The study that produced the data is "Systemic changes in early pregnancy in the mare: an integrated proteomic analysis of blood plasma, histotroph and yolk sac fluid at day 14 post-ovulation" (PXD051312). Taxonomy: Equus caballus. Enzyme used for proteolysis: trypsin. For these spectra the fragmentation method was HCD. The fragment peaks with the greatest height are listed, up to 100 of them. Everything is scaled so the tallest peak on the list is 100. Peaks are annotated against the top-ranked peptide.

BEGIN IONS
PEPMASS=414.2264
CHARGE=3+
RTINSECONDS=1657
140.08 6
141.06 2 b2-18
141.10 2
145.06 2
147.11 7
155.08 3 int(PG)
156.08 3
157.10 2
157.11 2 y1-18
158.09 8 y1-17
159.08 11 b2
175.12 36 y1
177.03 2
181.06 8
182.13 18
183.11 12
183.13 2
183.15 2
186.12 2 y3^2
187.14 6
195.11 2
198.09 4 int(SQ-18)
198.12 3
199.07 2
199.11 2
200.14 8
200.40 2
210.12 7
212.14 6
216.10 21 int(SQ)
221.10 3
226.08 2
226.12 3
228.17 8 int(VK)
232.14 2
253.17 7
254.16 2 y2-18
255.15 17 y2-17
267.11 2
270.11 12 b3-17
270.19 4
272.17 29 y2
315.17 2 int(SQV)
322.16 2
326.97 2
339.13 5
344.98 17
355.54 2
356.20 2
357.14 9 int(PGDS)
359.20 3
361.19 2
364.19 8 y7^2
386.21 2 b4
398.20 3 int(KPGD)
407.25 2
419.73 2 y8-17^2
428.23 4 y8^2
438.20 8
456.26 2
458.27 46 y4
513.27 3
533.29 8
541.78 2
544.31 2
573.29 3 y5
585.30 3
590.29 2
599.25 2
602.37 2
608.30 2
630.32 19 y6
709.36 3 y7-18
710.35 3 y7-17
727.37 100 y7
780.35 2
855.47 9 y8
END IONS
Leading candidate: ASQVKPGDSVPR
Posterior probability: 99%
Also possible: none
Theoretical neutral mass: 1239.6571 Da
Precursor mass error: +0.2 ppm
Bond coverage: 9 of 11
Observed mass: 1239.657 Da
Order not fixed by the main ion series: A1-S2, Q3-V4